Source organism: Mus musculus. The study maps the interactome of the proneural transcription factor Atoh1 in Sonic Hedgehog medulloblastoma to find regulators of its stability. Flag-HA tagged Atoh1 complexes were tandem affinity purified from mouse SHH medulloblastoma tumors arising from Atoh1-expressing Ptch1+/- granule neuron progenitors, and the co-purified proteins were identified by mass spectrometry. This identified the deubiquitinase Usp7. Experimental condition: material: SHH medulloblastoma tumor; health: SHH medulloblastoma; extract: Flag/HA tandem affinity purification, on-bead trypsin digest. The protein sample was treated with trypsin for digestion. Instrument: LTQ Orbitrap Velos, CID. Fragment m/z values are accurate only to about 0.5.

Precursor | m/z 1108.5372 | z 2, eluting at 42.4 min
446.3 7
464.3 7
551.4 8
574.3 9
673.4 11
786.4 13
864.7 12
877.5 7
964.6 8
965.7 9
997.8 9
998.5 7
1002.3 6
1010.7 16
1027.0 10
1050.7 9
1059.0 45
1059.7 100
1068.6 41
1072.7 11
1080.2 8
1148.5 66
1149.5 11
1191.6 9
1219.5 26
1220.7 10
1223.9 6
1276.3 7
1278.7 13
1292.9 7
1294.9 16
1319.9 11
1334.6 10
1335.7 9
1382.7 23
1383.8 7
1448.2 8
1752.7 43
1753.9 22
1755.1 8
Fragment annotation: [(551.4, "y4"), (964.6, "y8"), (1148.5, "y10 +PS"), (1219.5, "y11 +A"), (1382.7, "y12 +Y"), (1752.7, "y16"), (1010.7, "y19(2+) +PGL"), (1059.0, "y20(2+) +P"), (464.3, "b5"), (997.8, "b10"), (1068.6, "b11 +A"), (446.3, "b5-H2O"), (1149.5, "y10+i"), (1220.7, "y11+i"), (1383.8, "y12+i"), (1753.9, "y16+i")]
Potential peptides:
1. VPPGLPSSVYAPSPNSDDFNR [0.90]
Mods: none; Mass error: +2.4 ppm; Matched intensity: 53%; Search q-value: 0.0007; Species: Mus musculus; Neutral mass: 2215.060 Da